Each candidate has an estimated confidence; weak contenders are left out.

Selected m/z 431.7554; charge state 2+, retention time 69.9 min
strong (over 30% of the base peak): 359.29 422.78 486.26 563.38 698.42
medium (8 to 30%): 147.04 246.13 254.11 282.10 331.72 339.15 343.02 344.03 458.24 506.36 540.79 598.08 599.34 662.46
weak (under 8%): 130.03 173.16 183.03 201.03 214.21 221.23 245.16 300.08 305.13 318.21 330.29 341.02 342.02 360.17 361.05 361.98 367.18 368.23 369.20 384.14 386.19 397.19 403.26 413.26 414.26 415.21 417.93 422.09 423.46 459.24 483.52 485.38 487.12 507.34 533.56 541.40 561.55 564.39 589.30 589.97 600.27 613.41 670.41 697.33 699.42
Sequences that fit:
  EAVGFLVK (99%)
Modifications: none | Elemental formula: C41H67N9O11 | Monoisotopic mass: 861.4960 Da | Precursor error: +0.3 ppm | Taxon: Thermaerobacillus caldiproteolyticus | Neutral mass: 861.496 Da
Interpreted peaks:
* 130.03 = y_1-17
* 147.04 = y_1
* 173.16 = a_2
* 183.03 = b_2-18
* 246.13 = y_2
* 282.10 = b_3-18 or y_5^2
* 331.72 = y_6^2
* 339.15 = b_4-18
* 359.29 = y_3
* 360.17 = y_3 isotope
* 422.78 = p-18^2
* 486.26 = b_5-18
* 487.12 = b_5-18 isotope
* 506.36 = y_4
* 507.34 = y_4 isotope
* 563.38 = y_5
* 564.39 = y_5 isotope
* 599.34 = b_6-18
* 600.27 = b_6-18 isotope
* 662.46 = y_6
* 698.42 = b_7-18
* 699.42 = b_7-18 isotope

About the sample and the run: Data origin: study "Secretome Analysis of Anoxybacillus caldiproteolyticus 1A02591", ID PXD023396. Material from Thermaerobacillus caldiproteolyticus was analysed. The sample: strain: 1A02591; material: culture supernatant (secretome); medium: casein medium (0.3% casein, 0.2% yeast extract, artificial seawater, pH 7.5); time: 12 h growth at 55°C; extract: TCA/acetone precipitated proteins, trypsin digest; genome: JAEILW000000000. The peptides come from proteins digested with trypsin. Run on LTQ Orbitrap Elite, fragmented with CID. MS2 resolution: low (0.5 m/z tolerance).